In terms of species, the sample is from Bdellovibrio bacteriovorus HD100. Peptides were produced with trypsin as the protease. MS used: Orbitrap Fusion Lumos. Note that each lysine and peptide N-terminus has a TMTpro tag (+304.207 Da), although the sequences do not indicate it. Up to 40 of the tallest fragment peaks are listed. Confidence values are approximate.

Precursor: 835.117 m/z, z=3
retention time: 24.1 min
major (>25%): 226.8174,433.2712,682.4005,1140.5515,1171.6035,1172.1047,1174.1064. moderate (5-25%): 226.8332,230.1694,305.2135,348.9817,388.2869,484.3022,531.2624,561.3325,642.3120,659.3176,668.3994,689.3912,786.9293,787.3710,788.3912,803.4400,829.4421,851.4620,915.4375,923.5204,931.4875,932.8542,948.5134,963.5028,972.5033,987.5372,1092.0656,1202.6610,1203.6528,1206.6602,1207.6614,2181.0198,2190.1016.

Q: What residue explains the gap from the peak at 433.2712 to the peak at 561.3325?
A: Subtraction gives 128.0613, which matches the residue mass of glutamine (Q) (128.0586).

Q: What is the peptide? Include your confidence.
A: QQQNQKPQQQQNQNR (confidence 99%)

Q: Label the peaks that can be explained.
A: 305.21 whole tag | 433.27 b1 | 531.26 y4 | 561.33 b2 | 659.32 y5 | 682.40 b6^2+ | 689.39 b3 | 786.93 y10^2+ | 787.37 y6 | 803.44 b4 | 829.44 p-NH3^3+ | 915.44 y7 | 931.49 b5 | 963.50 y13-NH3^2+ | 1140.55 y9

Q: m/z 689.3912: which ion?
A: The ion b3 gives the peak at m/z 689.3912; it corresponds to the first 3 residues (QQQ), charge 1+.

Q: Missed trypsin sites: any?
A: No missed sites.

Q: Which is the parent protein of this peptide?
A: 2Fe-2S ferredoxin-type domain-containing protein (Bd1190, Q6MNQ1), residues 226 to 240.